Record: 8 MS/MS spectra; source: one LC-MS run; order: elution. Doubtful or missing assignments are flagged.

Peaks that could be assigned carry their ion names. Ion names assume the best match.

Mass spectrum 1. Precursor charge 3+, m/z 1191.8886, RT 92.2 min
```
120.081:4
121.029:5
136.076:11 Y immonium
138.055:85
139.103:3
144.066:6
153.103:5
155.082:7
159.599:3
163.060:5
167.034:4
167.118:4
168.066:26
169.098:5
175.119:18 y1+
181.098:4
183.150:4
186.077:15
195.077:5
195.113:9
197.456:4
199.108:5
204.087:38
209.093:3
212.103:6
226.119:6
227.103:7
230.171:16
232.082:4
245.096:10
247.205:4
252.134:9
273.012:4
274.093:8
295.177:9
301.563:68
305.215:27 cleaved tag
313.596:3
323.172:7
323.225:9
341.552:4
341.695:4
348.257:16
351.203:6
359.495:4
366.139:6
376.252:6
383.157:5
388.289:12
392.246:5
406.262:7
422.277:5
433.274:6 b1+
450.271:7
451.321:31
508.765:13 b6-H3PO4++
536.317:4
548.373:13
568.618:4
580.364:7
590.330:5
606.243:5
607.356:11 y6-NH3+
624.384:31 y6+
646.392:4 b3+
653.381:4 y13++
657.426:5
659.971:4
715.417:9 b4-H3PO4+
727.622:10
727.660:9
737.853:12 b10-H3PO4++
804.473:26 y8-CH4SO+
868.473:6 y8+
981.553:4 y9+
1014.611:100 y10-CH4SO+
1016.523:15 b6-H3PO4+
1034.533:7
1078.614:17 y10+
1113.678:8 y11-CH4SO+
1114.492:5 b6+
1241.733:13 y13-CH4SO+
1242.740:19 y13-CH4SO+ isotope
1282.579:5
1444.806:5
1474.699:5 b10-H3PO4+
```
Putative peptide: [TMTpro]-QRGS[Phospho]WDSQQDGSGYESDGAVPLPM[Oxidation]PGPVVR picked at isotope +1
Confidence: probable, 85%

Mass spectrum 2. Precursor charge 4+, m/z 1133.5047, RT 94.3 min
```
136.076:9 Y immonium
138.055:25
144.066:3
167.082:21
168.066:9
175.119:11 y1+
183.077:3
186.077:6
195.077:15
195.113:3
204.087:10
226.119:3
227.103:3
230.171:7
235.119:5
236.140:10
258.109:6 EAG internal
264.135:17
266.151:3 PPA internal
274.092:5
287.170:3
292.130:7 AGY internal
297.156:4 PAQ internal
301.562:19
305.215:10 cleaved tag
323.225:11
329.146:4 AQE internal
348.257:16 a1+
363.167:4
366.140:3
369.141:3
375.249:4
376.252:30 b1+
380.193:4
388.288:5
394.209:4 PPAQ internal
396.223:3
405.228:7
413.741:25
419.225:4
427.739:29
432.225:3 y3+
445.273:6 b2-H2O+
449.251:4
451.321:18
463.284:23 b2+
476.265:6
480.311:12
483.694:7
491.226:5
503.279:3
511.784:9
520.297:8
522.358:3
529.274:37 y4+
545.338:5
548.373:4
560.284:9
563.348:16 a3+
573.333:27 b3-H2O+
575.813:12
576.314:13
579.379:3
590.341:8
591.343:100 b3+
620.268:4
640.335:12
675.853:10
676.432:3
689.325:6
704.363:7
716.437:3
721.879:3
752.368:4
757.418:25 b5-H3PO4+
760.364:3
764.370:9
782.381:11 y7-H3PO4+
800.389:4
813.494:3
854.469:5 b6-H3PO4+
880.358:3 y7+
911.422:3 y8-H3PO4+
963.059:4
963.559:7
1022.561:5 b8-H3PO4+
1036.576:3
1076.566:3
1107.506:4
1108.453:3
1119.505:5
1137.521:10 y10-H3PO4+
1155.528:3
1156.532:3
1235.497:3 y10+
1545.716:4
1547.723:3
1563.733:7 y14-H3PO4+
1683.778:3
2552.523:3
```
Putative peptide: [TMTpro]-ASQPS[Phospho]PPAQEAGYSTLAQSYTPDHPSELPEEPSS[Phospho]PQER picked at isotope +1
Confidence: favoured, 70%
Close rivals: [TMTpro]-ASQPS[Phospho]PPAQEAGYSTLAQSYTPDHPSELPEEPS[Phospho]SPQER picked at isotope +1 - outside chance, 20%
Positional isomers that this scan does not fully resolve.

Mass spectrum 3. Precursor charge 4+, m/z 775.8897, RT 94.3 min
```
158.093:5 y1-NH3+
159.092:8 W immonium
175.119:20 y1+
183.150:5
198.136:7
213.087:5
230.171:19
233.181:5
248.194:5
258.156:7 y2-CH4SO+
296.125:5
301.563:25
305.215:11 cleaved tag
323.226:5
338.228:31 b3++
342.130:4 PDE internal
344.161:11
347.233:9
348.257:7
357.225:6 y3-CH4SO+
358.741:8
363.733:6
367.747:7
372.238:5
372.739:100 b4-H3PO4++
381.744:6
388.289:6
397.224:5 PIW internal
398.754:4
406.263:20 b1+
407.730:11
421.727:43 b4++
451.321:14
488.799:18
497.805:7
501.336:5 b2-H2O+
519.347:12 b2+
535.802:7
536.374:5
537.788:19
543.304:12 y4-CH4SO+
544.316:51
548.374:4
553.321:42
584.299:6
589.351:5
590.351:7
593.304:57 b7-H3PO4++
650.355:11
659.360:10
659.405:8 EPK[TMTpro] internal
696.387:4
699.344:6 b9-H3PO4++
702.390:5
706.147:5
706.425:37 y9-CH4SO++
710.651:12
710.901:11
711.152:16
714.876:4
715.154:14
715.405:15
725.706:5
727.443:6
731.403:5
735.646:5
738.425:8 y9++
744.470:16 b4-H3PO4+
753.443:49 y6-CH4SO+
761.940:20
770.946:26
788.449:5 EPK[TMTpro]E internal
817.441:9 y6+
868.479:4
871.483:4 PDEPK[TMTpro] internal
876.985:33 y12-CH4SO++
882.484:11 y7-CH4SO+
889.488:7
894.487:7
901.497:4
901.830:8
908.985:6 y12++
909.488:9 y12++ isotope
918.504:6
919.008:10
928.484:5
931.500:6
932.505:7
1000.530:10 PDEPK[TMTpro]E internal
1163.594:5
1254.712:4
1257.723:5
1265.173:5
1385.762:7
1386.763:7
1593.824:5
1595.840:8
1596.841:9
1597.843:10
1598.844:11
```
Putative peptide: [TMTpro]-TIRS[Phospho]PYT[Phospho]PDEPK[TMTpro]EPIWVM[Oxidation]R picked at isotope +1
Confidence: probable, 90%

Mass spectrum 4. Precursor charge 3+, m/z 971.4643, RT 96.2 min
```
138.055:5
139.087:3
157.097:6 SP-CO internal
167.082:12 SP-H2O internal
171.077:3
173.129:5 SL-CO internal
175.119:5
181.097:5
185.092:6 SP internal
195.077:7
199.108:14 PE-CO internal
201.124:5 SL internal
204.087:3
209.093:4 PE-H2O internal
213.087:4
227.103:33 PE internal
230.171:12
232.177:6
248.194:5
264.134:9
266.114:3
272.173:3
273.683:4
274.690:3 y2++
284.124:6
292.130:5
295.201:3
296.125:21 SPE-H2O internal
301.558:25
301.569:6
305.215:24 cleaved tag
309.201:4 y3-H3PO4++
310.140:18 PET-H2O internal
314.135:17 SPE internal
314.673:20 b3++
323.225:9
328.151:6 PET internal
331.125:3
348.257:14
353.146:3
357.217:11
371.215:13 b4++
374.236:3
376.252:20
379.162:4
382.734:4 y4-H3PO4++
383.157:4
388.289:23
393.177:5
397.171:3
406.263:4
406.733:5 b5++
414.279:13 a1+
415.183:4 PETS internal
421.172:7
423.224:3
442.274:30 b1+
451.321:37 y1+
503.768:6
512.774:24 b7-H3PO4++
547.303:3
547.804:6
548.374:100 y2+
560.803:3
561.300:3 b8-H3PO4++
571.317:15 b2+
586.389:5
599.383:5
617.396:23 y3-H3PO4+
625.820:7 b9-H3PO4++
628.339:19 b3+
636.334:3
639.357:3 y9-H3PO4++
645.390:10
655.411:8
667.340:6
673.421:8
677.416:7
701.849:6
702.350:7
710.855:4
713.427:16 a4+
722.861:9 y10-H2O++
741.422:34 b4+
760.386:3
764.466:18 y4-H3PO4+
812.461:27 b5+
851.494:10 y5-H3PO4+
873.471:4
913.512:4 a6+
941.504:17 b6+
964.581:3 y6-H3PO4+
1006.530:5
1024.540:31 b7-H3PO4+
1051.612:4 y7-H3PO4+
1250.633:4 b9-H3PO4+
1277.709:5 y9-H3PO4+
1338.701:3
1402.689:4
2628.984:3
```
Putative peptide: [TMTpro]-HEGLAET[Phospho]PETSPESLSFS[Phospho]PK[TMTpro] picked at isotope +1
Confidence: secure, 98%

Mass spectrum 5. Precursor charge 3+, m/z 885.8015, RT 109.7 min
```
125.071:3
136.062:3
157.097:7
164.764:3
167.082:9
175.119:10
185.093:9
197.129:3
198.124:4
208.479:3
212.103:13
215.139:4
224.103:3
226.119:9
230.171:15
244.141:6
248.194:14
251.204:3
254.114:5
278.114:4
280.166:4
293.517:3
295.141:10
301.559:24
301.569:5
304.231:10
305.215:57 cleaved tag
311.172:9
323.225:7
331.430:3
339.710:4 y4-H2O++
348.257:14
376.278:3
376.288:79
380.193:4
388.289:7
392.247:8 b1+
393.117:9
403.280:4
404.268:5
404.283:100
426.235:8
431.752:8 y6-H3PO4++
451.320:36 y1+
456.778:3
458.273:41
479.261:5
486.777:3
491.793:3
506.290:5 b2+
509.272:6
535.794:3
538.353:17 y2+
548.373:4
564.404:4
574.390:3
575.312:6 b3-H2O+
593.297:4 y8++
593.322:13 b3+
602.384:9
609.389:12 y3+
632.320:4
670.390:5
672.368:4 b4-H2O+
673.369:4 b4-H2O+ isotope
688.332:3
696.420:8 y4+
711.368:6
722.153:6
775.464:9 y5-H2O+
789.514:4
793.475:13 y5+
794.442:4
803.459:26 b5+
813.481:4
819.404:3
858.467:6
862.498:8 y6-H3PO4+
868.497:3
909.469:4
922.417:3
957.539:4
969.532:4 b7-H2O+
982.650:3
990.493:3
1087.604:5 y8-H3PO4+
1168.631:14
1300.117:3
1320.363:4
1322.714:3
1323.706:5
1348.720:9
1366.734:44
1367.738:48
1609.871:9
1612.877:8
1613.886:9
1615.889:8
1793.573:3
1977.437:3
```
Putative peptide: [TMTpro]-SNSPLPSIQLQPQS[Phospho]PSASK[TMTpro] picked at isotope +1
Confidence: probable, 90%

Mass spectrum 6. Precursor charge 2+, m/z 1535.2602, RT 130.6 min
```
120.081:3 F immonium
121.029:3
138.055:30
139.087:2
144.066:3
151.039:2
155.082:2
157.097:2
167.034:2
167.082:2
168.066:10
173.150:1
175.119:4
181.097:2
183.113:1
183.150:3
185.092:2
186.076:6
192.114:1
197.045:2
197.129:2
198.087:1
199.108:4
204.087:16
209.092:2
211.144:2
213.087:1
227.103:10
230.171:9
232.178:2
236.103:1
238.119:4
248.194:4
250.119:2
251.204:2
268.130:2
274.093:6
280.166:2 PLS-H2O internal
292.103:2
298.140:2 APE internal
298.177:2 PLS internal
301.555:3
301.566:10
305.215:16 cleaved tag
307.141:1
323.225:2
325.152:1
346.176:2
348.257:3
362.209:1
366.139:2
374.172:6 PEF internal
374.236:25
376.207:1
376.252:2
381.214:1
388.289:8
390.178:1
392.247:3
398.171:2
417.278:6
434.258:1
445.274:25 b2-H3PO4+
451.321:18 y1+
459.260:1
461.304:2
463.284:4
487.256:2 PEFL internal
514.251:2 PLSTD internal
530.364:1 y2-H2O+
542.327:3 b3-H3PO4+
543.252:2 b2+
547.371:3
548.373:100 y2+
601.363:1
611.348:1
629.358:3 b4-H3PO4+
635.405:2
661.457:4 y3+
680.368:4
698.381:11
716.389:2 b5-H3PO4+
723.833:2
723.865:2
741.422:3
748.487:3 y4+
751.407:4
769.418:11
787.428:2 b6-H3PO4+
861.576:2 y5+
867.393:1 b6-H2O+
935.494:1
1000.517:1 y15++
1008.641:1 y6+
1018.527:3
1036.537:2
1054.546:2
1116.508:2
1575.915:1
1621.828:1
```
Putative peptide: [TMTpro]-S[Phospho]APSSAPST[Phospho]PLSTDAPEFLSIPK[TMTpro] picked at isotope +1
Confidence: outside chance, 30%
Close rivals: [TMTpro]-S[Phospho]APSSAPSTPLS[Phospho]TDAPEFLSIPK[TMTpro] picked at isotope +1 - outside chance, 25%; [TMTpro]-S[Phospho]APSSAPSTPLST[Phospho]DAPEFLSIPK[TMTpro] picked at isotope +1 - outside chance, 25%; [TMTpro]-S[Phospho]APSSAPS[Phospho]TPLSTDAPEFLSIPK[TMTpro] picked at isotope +1 - outside chance, 5%
Positional isomers that this scan does not fully resolve.

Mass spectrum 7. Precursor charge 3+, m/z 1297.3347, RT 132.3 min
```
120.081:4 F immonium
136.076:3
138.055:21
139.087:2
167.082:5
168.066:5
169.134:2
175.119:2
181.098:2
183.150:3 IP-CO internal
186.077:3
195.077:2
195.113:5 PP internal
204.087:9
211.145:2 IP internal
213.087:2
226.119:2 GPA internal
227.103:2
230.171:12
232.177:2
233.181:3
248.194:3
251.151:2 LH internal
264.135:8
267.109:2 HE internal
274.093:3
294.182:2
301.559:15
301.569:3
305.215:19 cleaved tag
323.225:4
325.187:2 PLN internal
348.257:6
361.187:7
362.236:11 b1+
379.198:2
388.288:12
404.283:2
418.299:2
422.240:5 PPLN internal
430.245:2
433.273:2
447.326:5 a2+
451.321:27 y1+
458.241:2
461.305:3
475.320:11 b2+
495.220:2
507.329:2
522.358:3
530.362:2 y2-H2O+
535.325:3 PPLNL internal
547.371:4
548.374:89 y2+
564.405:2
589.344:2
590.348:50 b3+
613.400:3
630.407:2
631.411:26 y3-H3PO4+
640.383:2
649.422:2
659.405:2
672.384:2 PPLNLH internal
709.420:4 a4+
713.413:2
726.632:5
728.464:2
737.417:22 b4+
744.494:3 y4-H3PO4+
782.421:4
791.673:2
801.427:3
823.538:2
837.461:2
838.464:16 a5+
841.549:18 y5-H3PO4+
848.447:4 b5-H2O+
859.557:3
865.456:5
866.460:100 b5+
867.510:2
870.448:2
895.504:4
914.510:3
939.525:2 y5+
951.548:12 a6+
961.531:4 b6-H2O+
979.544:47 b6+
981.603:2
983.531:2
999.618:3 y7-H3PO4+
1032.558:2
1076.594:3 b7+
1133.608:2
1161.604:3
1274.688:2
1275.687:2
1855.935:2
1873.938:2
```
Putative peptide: [TMTpro]-GLDFEIPPPS[Phospho]PPLNLHELSGPAEGTPLT[Phospho]PK[TMTpro] picked at isotope +1
Confidence: uncertain, 55%
Close rivals: [TMTpro]-GLDFEIPPPSPPLNLHELS[Phospho]GPAEGTPLT[Phospho]PK[TMTpro] picked at isotope +1 - outside chance, 25%
Positional isomers that this scan does not fully resolve.

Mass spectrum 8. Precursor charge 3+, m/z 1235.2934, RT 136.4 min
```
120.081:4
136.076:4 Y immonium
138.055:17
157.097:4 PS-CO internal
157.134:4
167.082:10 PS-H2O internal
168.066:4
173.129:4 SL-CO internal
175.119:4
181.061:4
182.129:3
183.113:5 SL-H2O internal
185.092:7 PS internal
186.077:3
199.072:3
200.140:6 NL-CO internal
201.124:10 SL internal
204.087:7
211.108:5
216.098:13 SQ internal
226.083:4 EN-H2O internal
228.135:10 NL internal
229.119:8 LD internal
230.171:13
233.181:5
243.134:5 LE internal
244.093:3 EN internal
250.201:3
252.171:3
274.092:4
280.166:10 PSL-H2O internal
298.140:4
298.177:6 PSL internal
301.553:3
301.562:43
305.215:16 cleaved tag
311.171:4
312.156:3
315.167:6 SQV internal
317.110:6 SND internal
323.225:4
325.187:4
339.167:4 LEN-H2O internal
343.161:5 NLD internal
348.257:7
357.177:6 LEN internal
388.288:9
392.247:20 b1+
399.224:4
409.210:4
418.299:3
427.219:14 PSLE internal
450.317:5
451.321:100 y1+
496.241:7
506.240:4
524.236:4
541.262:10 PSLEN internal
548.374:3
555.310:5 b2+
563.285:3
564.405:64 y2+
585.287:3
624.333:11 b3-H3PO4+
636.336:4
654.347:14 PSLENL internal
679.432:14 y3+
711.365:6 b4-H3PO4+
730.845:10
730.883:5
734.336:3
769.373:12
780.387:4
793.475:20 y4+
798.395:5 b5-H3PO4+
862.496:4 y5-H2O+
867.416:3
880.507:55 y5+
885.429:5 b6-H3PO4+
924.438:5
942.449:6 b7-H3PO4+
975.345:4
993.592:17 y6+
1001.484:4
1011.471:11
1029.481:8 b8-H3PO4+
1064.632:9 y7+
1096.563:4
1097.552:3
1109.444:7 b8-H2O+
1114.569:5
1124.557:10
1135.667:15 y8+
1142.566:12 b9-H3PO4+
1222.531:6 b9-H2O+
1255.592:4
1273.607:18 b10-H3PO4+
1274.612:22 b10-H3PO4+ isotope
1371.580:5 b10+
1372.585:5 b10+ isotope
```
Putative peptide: [TMTpro]-SYS[Phospho]SSSGSLMPSLENLDLSQVAAISNDLK[TMTpro] picked at isotope +2
Confidence: outside chance, 35%
Close rivals: [TMTpro]-SYSS[Phospho]SSGSLMPSLENLDLSQVAAISNDLK[TMTpro] picked at isotope +2 - outside chance, 25%; [TMTpro]-SYSSS[Phospho]SGSLMPSLENLDLSQVAAISNDLK[TMTpro] picked at isotope +2 - outside chance, 20%; [TMTpro]-SYSSSS[Phospho]GSLMPSLENLDLSQVAAISNDLK[TMTpro] picked at isotope +2 - outside chance, 15%
Positional isomers that this scan does not fully resolve.

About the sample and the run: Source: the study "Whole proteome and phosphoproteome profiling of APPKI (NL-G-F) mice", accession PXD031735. Species of origin: Mus musculus. Brains lysed, digested, labeled with 16 TMT tags and pooled; basic pH RP fractionation, 95% phosphopeptide enrichment and 5% whole proteome; nano-LC 2.5 h (proteome) or 4 h (phospho) gradient on Q Exactive HF. Peptides were produced with trypsin as the protease. Acquisition details: instrument Q Exactive HF, fragmentation HCD.